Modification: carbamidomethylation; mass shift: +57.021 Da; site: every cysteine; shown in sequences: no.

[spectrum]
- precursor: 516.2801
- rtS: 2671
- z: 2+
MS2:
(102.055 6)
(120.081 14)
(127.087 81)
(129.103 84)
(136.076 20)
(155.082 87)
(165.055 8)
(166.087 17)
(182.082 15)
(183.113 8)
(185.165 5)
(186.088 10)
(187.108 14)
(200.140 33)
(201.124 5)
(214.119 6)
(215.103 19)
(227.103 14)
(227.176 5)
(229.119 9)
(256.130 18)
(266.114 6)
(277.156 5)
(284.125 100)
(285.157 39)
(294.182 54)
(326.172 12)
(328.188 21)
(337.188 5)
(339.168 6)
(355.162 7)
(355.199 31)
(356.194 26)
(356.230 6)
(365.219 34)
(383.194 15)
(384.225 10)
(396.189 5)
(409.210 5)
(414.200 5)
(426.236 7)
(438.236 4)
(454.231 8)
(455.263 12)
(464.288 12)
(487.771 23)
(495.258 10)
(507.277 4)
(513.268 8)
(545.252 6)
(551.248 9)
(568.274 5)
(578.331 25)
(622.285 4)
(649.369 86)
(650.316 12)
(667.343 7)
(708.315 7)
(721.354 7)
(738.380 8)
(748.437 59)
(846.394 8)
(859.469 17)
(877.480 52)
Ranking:
- GPEVANVAKF | 99%
Modified residues: none
Chemical formula: C47H74N12O14
Monoisotopic mass: 1030.5447 Da
Precursor error: +0.9 ppm
Explained intensity: 77%
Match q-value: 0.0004
Species: Homo sapiens
Order not fixed by the main ion series: none
Fragment annotation: 166.09 (y1); 294.18 (y2); 365.22 (y3); 464.29 (y4); 578.33 (y5); 649.37 (y6); 748.44 (y7); 877.48 (y8); 487.77 (y9++); 155.08 (b2); 284.13 (b3); 383.19 (b4); 454.23 (b5); 568.27 (b6); 667.34 (b7); 738.38 (b8); 277.16 (y2-NH3); 859.47 (y8-H2O); 266.11 (b3-H2O); 551.25 (b6-NH3); 650.32 (b7-NH3); 721.35 (b8-NH3); 127.09 (a2); 256.13 (a3); 355.20 (a4); 426.24 (a5); 507.28 (parent-H2O++); 186.09 (internal-AN); 200.14 (internal-AK); 201.12 (internal-EV-CO); 214.12 (internal-NV); 227.10 (internal-PE); 229.12 (internal-EV); 285.16 (internal-VAN); 326.17 (internal-PEV); 356.19 (internal-ANVA); 384.23 (internal-VANV); 414.20 (internal-EVAN); 102.06 (E immonium); 120.08 (F immonium)

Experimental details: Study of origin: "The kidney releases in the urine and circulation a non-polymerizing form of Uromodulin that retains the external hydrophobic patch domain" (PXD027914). Sample organism: Homo sapiens. Digest: chymotrypsin. Peptides were fragmented with HCD.